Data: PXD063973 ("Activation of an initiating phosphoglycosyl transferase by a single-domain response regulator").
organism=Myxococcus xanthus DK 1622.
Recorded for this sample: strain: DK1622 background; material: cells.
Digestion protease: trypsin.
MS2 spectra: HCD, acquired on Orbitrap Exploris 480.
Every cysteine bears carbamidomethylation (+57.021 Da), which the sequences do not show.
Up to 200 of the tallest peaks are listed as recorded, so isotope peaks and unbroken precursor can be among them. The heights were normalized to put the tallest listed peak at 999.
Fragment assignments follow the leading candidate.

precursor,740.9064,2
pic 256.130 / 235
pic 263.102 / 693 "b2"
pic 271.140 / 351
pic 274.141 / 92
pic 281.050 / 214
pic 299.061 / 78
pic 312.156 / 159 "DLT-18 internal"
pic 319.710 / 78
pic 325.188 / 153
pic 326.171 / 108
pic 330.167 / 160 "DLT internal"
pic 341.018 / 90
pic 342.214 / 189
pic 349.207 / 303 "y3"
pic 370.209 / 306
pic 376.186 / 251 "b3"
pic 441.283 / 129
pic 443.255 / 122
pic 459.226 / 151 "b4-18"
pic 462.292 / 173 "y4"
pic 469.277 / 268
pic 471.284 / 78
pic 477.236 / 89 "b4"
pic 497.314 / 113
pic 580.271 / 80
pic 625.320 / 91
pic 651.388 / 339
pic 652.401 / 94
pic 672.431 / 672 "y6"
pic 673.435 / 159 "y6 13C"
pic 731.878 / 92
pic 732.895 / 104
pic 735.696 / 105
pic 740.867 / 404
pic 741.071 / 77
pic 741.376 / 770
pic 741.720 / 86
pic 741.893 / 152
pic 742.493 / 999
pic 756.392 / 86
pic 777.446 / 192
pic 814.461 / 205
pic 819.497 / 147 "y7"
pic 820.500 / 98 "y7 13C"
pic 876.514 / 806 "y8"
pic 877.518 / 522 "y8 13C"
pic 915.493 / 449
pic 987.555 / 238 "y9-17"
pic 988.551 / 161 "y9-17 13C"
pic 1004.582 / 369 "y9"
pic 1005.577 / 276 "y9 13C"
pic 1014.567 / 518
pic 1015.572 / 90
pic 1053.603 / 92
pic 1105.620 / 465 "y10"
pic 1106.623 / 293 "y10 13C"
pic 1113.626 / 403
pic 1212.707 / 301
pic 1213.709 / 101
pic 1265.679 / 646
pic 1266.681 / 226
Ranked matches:
#1 FDLTQGFPLLTTK (very strong)
Modifications: none | Cleavages seen: 8 of 12 | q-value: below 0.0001 | Source protein: Thymidylate synthase (thyA, Q1CZU4) | Location: 39-51 | Residues the ladder does not order: F1-D2, P8-L9, T11-K13
Likely interfering peptide: SSVLDTILQPDLYPELYKK (3+), giving b3 274.14, y6 777.45, y8 1053.60, y10 1265.68